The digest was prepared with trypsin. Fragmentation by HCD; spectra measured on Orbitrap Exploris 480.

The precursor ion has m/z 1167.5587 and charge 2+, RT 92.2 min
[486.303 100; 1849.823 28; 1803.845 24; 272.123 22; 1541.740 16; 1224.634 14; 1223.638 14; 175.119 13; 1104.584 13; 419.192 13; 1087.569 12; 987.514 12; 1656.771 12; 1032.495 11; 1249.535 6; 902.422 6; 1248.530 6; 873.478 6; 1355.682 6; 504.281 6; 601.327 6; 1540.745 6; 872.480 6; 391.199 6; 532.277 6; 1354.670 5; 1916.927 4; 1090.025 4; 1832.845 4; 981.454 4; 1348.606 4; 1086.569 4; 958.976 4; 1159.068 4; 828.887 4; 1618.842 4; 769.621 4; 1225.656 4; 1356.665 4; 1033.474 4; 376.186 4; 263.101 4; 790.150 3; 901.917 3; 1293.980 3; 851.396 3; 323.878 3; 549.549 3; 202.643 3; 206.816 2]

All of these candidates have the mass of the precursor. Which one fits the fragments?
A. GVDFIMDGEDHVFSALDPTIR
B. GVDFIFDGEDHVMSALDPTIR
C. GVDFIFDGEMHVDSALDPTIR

C, namely GVDFIFDGEMHVDSALDPTIR. Count of matched b and y ions: 8 for A, 11 for B and 15 for C.

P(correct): 99%
Assigned peaks:
486.303  y4
272.123  b3
1224.634  y11 isotope
1223.638  y11
175.119  y1
419.192  b4
987.514  y9
1249.535  b11 isotope
902.422  y16^2 isotope
1248.530  b11
873.478  y8 isotope
1355.682  y12 isotope
504.281  a5
601.327  y5
1540.745  y14
872.480  y8
391.199  a4
532.277  b5
1354.670  y12
1086.569  y10
376.186  int(DFI)
263.101  int(DF)
901.917  y16^2
851.396  b8